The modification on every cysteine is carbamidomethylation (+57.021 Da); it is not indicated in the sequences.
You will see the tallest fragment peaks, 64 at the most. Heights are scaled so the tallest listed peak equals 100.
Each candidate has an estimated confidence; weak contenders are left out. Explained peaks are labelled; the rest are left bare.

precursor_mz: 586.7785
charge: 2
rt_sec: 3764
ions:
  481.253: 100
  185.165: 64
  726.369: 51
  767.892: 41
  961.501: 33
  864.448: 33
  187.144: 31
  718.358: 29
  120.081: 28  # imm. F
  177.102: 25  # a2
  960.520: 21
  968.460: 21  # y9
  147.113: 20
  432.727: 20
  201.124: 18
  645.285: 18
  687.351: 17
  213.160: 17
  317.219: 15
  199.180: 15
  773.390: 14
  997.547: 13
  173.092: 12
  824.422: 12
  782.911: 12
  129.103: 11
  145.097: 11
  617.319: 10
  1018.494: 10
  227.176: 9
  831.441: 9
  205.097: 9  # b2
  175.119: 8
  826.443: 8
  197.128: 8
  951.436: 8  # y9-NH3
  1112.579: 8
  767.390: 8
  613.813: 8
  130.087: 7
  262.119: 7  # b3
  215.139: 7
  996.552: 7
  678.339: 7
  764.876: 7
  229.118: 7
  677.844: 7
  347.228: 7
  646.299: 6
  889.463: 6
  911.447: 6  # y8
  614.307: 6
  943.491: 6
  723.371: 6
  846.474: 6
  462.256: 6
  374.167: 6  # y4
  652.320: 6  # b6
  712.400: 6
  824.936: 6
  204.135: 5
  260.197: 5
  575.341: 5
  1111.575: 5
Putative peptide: GFGSFRFPSGN
Chance of being right: 55%
Runners-up: anything else, 45%
Neutral mass: 1171.542 Da

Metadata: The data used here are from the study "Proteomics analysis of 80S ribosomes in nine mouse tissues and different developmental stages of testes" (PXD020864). organism=Mus musculus. Proteins were subjected to digestion with trypsin. Spectra were recorded on Orbitrap Fusion Lumos using HCD fragmentation.